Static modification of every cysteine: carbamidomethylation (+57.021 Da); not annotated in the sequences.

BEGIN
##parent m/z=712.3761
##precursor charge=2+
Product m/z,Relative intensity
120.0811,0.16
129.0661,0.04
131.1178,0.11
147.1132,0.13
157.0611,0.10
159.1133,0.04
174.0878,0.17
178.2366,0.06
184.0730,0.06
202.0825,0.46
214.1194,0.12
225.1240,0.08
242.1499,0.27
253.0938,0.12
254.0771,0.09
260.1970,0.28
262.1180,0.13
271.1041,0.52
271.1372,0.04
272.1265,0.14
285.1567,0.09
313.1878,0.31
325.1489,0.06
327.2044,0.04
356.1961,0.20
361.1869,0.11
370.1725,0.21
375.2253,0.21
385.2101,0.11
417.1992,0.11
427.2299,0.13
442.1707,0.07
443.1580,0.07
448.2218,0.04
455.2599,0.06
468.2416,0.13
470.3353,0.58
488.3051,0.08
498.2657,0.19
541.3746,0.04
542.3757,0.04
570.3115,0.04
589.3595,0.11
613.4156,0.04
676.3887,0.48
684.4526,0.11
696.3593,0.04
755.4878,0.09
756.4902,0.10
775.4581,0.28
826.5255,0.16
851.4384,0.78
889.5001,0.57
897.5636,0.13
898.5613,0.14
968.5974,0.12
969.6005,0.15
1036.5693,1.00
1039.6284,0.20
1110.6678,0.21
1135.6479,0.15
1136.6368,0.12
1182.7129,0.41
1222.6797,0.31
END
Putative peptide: NSSVFNVSTIDLK (99%)
PTMs: none | Chemical formula: C62H102N16O22 | Monoisotopic mass: 1422.7355 Da | Explained intensity: 48% | Bonds covered: 11 of 12 | Residues whose order the peaks leave open: N1-S2
Fragment ions: 147.1132 [y1 +K], 260.1970 [y2 +L], 375.2253 [y3 +D], 488.3051 [y4 +I], 589.3595 [y5 +T], 676.3887 [y6 +S], 775.4581 [y7 +V], 889.5001 [y8 +N], 1036.5693 [y9 +F], 1135.6479 [y10 +V], 1222.6797 [y11 +S], 202.0825 [b2 +NS], 184.0730 [b2-H2O], 271.1041 [b3-H2O], 370.1725 [b4-H2O], 174.0878 [a2], 214.1194 [internal NV], 262.1180 [internal FN], 361.1869 [internal VFN], 417.1992 [internal STID], 448.2218 [internal SVFN], 120.0811 [immonium F]

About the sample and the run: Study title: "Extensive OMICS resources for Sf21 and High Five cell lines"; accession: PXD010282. The study covers Spodoptera frugiperda and Trichoplusia ni. Sample details: strain: High Five; material: cells; extract: tryptic peptides, high pH reversed-phase prefractionated; method: MaxQuant Andromeda peak list, HCD FTMS. Digestion protease: trypsin. Fragment peaks have been charge-reduced to 1+ wherever their charge could be determined.